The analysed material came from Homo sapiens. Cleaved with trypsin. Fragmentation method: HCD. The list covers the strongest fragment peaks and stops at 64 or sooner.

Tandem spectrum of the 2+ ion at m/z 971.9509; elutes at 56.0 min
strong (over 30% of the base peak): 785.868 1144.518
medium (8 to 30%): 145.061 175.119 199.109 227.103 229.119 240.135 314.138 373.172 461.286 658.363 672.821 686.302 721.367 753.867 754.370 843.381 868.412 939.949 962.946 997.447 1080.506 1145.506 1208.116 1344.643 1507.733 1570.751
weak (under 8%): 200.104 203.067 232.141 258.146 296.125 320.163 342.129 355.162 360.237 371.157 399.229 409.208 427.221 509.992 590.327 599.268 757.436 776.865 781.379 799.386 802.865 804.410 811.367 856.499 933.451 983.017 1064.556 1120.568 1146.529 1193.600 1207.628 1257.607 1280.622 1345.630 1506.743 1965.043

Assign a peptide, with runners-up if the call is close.
GSLDPESIFEM[Oxidation]METGKR - 95%

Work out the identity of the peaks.
| m/z | ion |
|---|---|
| 145.061 | b2+ |
| 175.119 | y1+ |
| 199.109 | internal PE-CO |
| 227.103 | internal PE |
| 229.119 | internal LD |
| 240.135 | b3-H2O+ |
| 258.146 | b3+ |
| 296.125 | internal PES-H2O |
| 314.138 | internal PES |
| 342.129 | internal DPE |
| 355.162 | b4-H2O+ |
| 360.237 | y3+ |
| 373.172 | b4+ |
| 427.221 | internal PESI |
| 461.286 | y4+ |
| 590.327 | y5+ |
| 599.268 | b6+ |
| 672.821 | y11++ |
| 686.302 | b7+ |
| 721.367 | y6+ |
| 753.867 | y13-CH4SO++ |
| 754.370 | y13-CH4SO++ iso1 |
| 776.865 | y13-H2O++ |
| 781.379 | b8-H2O+ |
| 785.868 | y13++ |
| 799.386 | b8+ |
| 804.410 | y7-CH4SO+ |
| 843.381 | y14++ |
| 868.412 | y7+ |
| 933.451 | y8-CH4SO+ |
| 939.949 | p-CH4SO++ |
| 962.946 | p-H2O++ |
| 997.447 | y8+ |
| 1144.518 | y9+ |
| 1193.600 | y10-CH4SO+ |
| 1257.607 | y10+ |
| 1344.643 | y11+ |